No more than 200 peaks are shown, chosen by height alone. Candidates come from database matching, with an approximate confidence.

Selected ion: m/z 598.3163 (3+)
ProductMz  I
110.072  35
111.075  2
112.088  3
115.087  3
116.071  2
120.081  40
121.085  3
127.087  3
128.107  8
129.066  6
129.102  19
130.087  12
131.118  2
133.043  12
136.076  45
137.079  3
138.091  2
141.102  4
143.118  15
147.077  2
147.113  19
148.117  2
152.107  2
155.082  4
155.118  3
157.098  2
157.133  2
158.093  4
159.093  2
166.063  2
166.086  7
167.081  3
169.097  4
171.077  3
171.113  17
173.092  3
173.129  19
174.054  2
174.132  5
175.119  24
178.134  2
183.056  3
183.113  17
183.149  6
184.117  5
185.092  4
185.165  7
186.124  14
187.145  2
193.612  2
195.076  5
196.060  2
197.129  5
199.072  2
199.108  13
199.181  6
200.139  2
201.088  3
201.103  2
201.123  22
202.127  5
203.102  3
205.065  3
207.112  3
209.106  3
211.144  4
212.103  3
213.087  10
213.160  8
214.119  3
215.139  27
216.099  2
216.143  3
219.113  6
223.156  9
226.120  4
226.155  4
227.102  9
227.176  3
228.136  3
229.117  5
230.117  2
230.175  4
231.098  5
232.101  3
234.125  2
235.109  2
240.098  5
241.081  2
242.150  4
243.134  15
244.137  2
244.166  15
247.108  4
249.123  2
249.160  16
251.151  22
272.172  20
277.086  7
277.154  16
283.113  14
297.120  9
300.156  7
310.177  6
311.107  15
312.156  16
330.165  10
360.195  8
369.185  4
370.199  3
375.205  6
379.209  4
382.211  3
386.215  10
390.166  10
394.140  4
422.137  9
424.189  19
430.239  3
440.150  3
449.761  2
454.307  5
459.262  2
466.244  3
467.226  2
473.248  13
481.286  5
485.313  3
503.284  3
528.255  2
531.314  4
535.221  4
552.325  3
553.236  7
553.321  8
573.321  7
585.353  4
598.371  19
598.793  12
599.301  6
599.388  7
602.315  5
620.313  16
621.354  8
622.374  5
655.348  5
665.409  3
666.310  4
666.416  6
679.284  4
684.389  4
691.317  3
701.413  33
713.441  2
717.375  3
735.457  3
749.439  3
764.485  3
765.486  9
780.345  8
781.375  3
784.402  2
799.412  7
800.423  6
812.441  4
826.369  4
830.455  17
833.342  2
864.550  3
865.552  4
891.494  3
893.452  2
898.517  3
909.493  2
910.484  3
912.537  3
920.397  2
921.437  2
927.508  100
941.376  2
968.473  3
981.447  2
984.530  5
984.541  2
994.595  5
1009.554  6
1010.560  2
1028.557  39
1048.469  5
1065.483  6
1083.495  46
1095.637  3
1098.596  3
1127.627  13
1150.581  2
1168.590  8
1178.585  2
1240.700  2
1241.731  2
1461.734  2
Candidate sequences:
  LEM(ox)YLVTPEGLRPMK: firm
Precursor error: +0.4 ppm | Share of listed intensity explained: 30% | Bonds covered: 11 of 14 | Neutral mass: 1791.927 Da | Stretches of unproven order: L1-E2, G10-L11, P13-M14
What each peak is: 112.09 = immonium R-NH3 | 129.10 = y1-H2O | 130.09 = y1-NH3 | 136.08 = immonium Y | 137.08 = immonium Y isotope | 147.11 = y1 | 148.12 = y1 isotope | 215.14 = a2 | 216.14 = a2 isotope | 243.13 = b2 | 244.14 = b2 isotope | 300.16 = int EGL | 375.21 = y3 | 390.17 = b3 | 422.14 = int EM(ox)Y-H2O | 424.19 = int M(ox)YL | 440.15 = int EM(ox)Y | 531.31 = y4 | 535.22 = b4-H2O | 553.24 = b4 | 602.32 = b5-CH4SO | 666.31 = b5 | 684.39 = y6-NH3 | 701.41 = y6 | 812.44 = y7-H2O | 830.46 = y7 | 909.49 = y8-H2O | 910.48 = y8-NH3 | 927.51 = y8 | 1028.56 = y9 | 1127.63 = y10 | 1240.70 = y11

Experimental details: The study covers Spodoptera frugiperda and Trichoplusia ni. Experimental condition: strain: Sf21; material: cells; extract: tryptic peptides, high pH reversed-phase prefractionated; method: MaxQuant Andromeda peak list, HCD FTMS. The protease used was trypsin. The peak lists were processed by MaxQuant, which moves fragments of known charge to their 1+ m/z.